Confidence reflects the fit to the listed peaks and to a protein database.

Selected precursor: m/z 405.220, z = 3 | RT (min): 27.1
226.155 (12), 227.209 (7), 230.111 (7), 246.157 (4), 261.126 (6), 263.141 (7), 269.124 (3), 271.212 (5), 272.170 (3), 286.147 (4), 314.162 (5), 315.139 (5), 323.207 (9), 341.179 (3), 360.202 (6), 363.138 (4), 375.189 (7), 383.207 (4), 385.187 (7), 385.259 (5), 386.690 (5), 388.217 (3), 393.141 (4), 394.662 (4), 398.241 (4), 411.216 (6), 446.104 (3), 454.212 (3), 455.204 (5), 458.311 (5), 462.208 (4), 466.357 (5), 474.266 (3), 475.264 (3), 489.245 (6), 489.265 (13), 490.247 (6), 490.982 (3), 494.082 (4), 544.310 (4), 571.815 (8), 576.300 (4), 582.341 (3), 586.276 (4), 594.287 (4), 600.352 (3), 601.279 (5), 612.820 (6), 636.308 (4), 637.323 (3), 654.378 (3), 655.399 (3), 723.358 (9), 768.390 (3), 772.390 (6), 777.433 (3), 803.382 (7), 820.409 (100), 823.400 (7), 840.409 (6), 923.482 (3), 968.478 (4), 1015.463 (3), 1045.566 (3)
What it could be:
- APPKPSFWQR, good, 95%
Mods: none
Calculated mass: 1212.6404 Da
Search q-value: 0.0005
Protein: Aldo-keto reductase family protein (CCNA_02590, A0A0H3C9H2)
Protein positions: 202-211
Taxon: Caulobacter vibrioides
Neutral mass: 1212.638 Da
Peak identities: 489.265 y3; 723.358 y5; 820.409 y6; 1045.566 y8; 571.815 y9++; 246.157 b5++; 286.147 y2-NH3; 803.382 y6-NH3; 474.266 b5-NH3

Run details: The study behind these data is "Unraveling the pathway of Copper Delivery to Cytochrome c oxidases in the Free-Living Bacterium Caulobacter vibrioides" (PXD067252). Sample organism: Caulobacter vibrioides NA1000. Sample conditions: strain: NA1000; material: whole cells. Cleaved with trypsin. Spectra from timsTOF Pro.